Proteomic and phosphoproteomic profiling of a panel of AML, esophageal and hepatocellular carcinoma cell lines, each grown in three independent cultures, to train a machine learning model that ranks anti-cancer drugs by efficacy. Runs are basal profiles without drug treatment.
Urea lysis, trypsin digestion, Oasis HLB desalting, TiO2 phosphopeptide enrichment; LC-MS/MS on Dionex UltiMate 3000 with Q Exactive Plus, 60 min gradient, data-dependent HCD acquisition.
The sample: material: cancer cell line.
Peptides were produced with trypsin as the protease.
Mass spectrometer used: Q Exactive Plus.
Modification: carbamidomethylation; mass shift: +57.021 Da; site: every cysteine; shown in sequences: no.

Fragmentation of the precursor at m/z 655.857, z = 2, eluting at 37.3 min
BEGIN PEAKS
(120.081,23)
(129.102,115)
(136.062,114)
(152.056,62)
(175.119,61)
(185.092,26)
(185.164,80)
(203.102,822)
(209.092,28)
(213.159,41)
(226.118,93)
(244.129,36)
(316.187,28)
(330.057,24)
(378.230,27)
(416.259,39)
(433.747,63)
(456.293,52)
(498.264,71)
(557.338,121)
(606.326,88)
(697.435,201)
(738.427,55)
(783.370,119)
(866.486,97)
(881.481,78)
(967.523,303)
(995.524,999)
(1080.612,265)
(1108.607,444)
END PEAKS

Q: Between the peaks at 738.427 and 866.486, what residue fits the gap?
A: The spacing comes out at 128.059. That corresponds to glutamine (Q), residue mass 128.059.

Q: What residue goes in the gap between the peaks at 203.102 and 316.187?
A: They sit 113.085 apart, and that matches leucine or isoleucine (L/I) (residue mass 113.084).

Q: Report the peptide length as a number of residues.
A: Length: 12 residues.

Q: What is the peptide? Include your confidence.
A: VLSRPNAQELPS
How sure: 99%

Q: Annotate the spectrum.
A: b9 = 995.524 | y2 = 203.102 | b10 = 1108.607 | a10 = 1080.612 | b8 = 866.486 | y11++ = 606.326 | a2 = 185.164 | b9++ = 498.264 | b8++ = 433.747 | b7 = 738.427 | b4 = 456.293 | b2 = 213.159 | y3 = 316.187 | y2-H2O = 185.092

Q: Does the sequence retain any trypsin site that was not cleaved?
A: No.

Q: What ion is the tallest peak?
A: The ion b9 accounts for m/z 995.524: the first 9 residues (VLSRPNAQE), charge 1+.